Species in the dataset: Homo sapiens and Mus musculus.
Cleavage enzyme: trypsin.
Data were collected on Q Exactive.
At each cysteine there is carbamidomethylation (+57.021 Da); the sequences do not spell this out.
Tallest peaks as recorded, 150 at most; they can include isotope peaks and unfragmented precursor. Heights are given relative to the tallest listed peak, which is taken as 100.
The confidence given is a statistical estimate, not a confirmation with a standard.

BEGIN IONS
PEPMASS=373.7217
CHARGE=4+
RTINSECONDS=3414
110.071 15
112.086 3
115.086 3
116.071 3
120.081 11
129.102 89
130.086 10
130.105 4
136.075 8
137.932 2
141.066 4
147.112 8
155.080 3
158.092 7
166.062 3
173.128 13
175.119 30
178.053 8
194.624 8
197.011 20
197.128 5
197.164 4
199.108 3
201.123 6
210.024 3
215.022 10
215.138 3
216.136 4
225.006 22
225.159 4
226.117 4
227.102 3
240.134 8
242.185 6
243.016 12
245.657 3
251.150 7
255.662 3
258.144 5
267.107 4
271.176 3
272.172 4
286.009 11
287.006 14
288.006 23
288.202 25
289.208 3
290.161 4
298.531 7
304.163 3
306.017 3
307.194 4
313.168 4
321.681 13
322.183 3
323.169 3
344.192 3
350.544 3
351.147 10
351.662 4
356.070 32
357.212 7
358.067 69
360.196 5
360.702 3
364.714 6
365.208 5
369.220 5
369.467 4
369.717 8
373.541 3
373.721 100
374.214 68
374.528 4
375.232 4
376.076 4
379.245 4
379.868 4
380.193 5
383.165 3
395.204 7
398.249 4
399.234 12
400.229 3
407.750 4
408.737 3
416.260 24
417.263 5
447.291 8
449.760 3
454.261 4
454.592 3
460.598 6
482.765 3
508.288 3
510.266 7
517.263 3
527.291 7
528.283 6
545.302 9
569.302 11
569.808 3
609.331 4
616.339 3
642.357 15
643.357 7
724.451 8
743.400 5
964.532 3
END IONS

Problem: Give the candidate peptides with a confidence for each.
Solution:
- LKLHEKTPEQLR, confident, 99%

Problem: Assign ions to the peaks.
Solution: 110.07 (imm H), 112.09 (imm R-NH3), 158.09 (y(1)-NH3), 175.12 (y(1)), 225.16 (b(2)-NH3), 242.19 (b(2)), 271.18 (y(2)-NH3), 288.20 (y(2)), 289.21 (y(2) M+1), 313.17 (y(5)-NH3(2+)), 321.68 (y(5)(2+)), 322.18 (y(5)(2+) M+1), 369.22 (precursor-H2O(4+)), 369.47 (precursor-NH3(4+)), 373.72 (precursor(4+)), 379.25 (internal KLH), 379.87 (y(9)(3+)), 380.19 (internal LHE), 395.20 (internal HEK), 398.25 (y(3)-H2O), 399.23 (y(3)-NH3), 416.26 (y(3)), 417.26 (y(3) M+1), 508.29 (internal KLHE), 527.29 (y(4)-H2O), 545.30 (y(4)), 569.30 (y(9)(2+)), 569.81 (y(9)(2+) M+1), 642.36 (y(5)), 643.36 (y(5) M+1), 743.40 (y(6))

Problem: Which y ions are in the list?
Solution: y1, y2, y3, y4, y5, y6 and y9.

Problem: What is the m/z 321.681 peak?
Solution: It is y(5)(2+) at m/z 321.681: the last 5 residues (PEQLR), charge 2+.

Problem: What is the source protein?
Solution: Medium-chain acyl-CoA ligase ACSF2, mitochondrial (ACSF2, Q96CM8, Homo sapiens), residues 291 to 302.